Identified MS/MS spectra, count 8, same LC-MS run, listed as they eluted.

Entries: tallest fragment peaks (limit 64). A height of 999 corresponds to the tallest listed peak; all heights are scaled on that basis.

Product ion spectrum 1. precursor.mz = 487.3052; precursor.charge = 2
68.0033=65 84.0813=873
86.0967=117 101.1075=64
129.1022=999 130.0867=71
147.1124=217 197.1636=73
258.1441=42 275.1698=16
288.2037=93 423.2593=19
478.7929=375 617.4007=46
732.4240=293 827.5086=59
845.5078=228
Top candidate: KIDKTLQK
ID confidence: secure
Calculated monoisotopic mass: 972.5968 Da; Share of listed intensity explained: 94%; Bond coverage: 5 of 7; Precursor neutral mass: 972.596 Da
Peak identities: 84.0813 is immonium K-NH3, 86.0967 is immonium L/I, 101.1075 is a1, 129.1022 is y1-H2O, 130.0867 is y1-NH3, 147.1124 is y1, 258.1441 is y2-NH3, 275.1698 is y2, 423.2593 is y7^2+, 478.7929 is prec-NH3^2+, 617.4007 is y5, 732.4240 is y6, 827.5086 is b7, 845.5078 is y7

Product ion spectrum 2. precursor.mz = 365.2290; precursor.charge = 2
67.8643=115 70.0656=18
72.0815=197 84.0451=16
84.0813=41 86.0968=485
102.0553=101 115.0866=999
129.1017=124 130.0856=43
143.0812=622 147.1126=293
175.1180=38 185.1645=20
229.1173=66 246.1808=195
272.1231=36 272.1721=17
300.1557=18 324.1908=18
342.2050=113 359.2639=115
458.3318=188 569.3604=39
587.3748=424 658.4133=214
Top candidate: AAEVLVK
ID confidence: secure
Calculated monoisotopic mass: 728.4432 Da; Share of listed intensity explained: 93%; Bond coverage: 6 of 6; Precursor neutral mass: 728.443 Da
Peak identities: 72.0815 is immonium V, 84.0451 is immonium E-H2O, 84.0813 is immonium K-NH3, 86.0968 is immonium L/I, 102.0553 is immonium E, 115.0866 is a2, 129.1017 is y1-H2O, 130.0856 is y1-NH3, 143.0812 is b2, 147.1126 is y1, 229.1173 is internal EV, 246.1808 is y2, 272.1231 is b3, 300.1557 is internal AEV, 359.2639 is y3, 458.3318 is y4, 569.3604 is y5-H2O, 587.3748 is y5, 658.4133 is y6

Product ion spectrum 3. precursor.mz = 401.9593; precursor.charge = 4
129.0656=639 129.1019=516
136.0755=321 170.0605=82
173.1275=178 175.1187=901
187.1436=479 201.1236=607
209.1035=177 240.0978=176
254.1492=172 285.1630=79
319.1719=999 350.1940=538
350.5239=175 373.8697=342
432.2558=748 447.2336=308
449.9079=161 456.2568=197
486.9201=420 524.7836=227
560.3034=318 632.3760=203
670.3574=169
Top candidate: EQDLAHLQTHIGSR
ID confidence: secure
Calculated monoisotopic mass: 1603.8067 Da; Share of listed intensity explained: 55%; Bond coverage: 9 of 13; Precursor neutral mass: 1603.808 Da
Peak identities: 175.1187 is y1, 209.1035 is internal AH, 240.0978 is b2-H2O, 285.1630 is y5^2+, 319.1719 is y3, 350.1940 is y9^3+, 373.8697 is y10^3+, 432.2558 is y4, 449.9079 is y12^3+, 456.2568 is y8^2+, 524.7836 is y9^2+, 560.3034 is y10^2+, 670.3574 is y6

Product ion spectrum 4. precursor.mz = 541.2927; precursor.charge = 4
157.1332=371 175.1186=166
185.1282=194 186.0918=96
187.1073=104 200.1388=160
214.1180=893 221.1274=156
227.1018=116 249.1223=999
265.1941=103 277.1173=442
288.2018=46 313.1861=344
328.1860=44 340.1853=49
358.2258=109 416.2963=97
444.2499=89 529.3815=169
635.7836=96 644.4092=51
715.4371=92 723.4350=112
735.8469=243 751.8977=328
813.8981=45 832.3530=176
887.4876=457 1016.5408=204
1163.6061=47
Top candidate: FEALAKPELFEGDADLKIR
ID confidence: secure
Calculated monoisotopic mass: 2161.1419 Da; Share of listed intensity explained: 65%; Bond coverage: 11 of 18; Precursor neutral mass: 2161.142 Da
Peak identities: 157.1332 is internal AL-CO, 175.1186 is y1, 185.1282 is internal AL, 200.1388 is y3-NH3^2+, 227.1018 is internal PE, 249.1223 is a2, 265.1941 is y4^2+, 277.1173 is b2, 288.2018 is y2, 340.1853 is internal PEL, 358.2258 is y6^2+, 416.2963 is y3, 444.2499 is y8^2+, 529.3815 is y4, 644.4092 is y5, 715.4371 is y6, 751.8977 is y13^2+, 887.4876 is y8, 1016.5408 is y9, 1163.6061 is y10

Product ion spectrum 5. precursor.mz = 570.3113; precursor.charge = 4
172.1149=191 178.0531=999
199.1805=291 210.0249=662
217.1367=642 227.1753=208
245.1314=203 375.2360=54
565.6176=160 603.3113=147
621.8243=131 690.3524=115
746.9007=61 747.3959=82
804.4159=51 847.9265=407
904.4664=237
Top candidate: MILLISDLHLQEERPDISR
ID confidence: probable
Calculated monoisotopic mass: 2277.2151 Da; Share of listed intensity explained: 60%; Bond coverage: 8 of 18; Precursor neutral mass: 2277.216 Da
Peak identities: 199.1805 is internal IL-CO, 217.1367 is a2, 227.1753 is internal IL, 245.1314 is b2, 375.2360 is y3, 565.6176 is y14^3+, 603.3113 is y15^3+, 621.8243 is y10^2+, 690.3524 is y11^2+, 746.9007 is y12^2+, 747.3959 is y12^2+ iso1, 804.4159 is y13^2+, 847.9265 is y14^2+, 904.4664 is y15^2+

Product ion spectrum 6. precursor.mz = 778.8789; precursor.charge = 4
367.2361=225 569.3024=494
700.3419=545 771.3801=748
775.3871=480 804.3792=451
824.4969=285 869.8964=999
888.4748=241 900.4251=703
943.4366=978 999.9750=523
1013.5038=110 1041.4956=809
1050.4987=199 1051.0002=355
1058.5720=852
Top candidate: RVPAMFGGPWDAHGQMFLTLEAMGVEHK
ID confidence: probable
Calculated monoisotopic mass: 3111.4881 Da; Share of listed intensity explained: 77%; Bond coverage: 9 of 27; Precursor neutral mass: 3111.486 Da
Peak identities: 569.3024 is y5, 700.3419 is y6, 771.3801 is y7, 804.3792 is b15^2+, 869.8964 is b16^2+, 900.4251 is y8, 943.4366 is b17^2+, 999.9750 is b18^2+, 1013.5038 is y9, 1041.4956 is b19-H2O^2+, 1050.4987 is b19^2+, 1051.0002 is b19^2+ iso1

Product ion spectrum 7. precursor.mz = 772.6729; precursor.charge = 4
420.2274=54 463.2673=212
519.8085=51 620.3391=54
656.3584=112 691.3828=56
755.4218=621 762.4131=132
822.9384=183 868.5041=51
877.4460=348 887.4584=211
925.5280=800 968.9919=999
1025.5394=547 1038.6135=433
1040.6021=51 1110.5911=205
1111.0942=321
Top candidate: MRTPLGVIGIIYESRPNVTIDAASLC(cam)LK
ID confidence: probable
Calculated monoisotopic mass: 3086.6620 Da; Share of listed intensity explained: 99%; Bond coverage: 13 of 27; Precursor neutral mass: 3086.662 Da
Peak identities: 420.2274 is y3, 463.2673 is b9^2+, 519.8085 is b10^2+, 620.3391 is y5, 656.3584 is b6, 691.3828 is y6, 755.4218 is b7, 762.4131 is y7, 822.9384 is y15^2+, 868.5041 is b8, 877.4460 is y8, 887.4584 is y16^2+, 925.5280 is b9, 968.9919 is y17^2+, 1025.5394 is y18^2+, 1038.6135 is b10, 1110.5911 is y20^2+, 1111.0942 is y20^2+ iso1

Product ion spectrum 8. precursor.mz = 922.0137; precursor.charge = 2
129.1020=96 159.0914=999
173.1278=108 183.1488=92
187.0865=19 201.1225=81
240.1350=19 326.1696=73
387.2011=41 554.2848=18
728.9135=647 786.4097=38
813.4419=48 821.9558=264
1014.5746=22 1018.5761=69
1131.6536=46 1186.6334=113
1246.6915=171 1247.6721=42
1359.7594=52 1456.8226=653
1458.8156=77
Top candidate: SLWPLDLDTIVESVKK
ID confidence: probable
Calculated monoisotopic mass: 1842.0139 Da; Share of listed intensity explained: 88%; Bond coverage: 6 of 15; Precursor neutral mass: 1842.013 Da
Peak identities: 129.1020 is y1-H2O, 159.0914 is immonium W, 173.1278 is a2, 201.1225 is b2, 326.1696 is internal PLD, 387.2011 is b3, 728.9135 is y13^2+, 813.4419 is y14-NH3^2+, 821.9558 is y14^2+, 1018.5761 is y9, 1131.6536 is y10, 1246.6915 is y11, 1359.7594 is y12, 1456.8226 is y13

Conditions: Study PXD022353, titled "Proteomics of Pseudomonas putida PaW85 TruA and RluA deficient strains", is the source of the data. Sample species: Pseudomonas putida KT2440. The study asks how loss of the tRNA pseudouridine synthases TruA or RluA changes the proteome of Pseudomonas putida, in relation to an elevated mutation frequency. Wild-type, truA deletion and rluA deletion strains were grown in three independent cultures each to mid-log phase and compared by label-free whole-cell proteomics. Sample details: strain: PaW85 (KT2440 isogenic); material: whole cells; genotype: wild type; medium: M9 glucose + casamino acids; time: mid-log phase. The sample was digested using trypsin. For these measurements the instrument was LTQ Orbitrap XL.